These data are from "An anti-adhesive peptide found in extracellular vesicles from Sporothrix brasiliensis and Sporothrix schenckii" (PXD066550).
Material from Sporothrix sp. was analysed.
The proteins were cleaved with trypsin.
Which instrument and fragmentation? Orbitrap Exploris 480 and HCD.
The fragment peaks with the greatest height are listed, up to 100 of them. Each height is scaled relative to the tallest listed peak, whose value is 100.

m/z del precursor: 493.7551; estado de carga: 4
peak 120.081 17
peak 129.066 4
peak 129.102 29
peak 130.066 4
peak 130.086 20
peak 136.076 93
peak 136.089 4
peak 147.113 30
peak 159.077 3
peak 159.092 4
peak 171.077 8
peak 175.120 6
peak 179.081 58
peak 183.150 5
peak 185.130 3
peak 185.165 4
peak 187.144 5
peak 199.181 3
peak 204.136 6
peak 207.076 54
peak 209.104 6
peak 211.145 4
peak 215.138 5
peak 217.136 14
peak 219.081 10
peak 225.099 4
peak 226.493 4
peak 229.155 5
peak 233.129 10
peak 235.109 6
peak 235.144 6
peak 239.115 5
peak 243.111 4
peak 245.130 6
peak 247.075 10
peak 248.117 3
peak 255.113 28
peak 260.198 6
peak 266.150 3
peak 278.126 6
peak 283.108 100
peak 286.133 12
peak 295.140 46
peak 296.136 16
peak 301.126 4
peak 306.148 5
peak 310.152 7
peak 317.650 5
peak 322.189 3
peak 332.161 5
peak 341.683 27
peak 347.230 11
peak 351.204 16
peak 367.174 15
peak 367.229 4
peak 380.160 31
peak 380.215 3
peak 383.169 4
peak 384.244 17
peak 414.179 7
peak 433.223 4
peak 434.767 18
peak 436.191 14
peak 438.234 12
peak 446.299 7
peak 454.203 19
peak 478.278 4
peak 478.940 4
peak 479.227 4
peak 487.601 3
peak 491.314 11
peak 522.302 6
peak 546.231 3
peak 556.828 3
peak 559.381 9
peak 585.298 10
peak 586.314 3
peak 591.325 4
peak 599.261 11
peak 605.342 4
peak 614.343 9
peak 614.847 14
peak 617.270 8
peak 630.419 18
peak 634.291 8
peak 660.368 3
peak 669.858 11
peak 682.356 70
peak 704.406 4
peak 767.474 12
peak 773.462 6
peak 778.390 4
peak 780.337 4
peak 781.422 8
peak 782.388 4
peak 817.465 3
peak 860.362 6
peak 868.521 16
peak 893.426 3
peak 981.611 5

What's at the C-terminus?
Lysine, symbol K.

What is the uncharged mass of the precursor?
The neutral mass is 1970.991 Da, from (m/z − 1.00728) × 4.

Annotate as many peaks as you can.
147.113: y1+ +K
260.198: y2+ +L
347.230: y3+ +S
446.299: y4+ +V
559.381: y5+ +I
630.419: y6+ +A
767.474: y7+ +H
384.244: y7++
868.521: y8+ +T
434.767: y8++
981.611: y9+ +I
491.314: y9++
556.828: y10++ +M
614.343: y11++ +D
159.077: b2+ +AS
296.136: b3+ +H
367.174: b4+ +A
454.203: b5+ +S
617.270: b6+ +Y
860.362: b8+ +QD
129.102: y1-H2O+
130.086: y1-NH3+
215.138: y4-NH3++
605.342: y11-H2O++
669.858: y12-NH3++
278.126: b3-H2O+
436.191: b5-H2O+
599.261: b6-H2O+
310.152: THA internal
322.189: HAI internal
383.169: SHAS internal
136.076: immonium Y

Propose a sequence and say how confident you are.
{"ASHASYQDMITHAIVSLK": "99%"}

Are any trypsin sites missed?
Missed sites: 0.

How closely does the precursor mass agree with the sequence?
Computed m/z 493.7544, giving +1.5 ppm error.

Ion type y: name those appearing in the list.
y1, y2, y3, y4, y5, y6, y7, y8, y9, y10 and y11.

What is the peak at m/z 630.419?
Peak at m/z 630.419, assigned y6+: the last 6 residues (AIVSLK), charge 1+.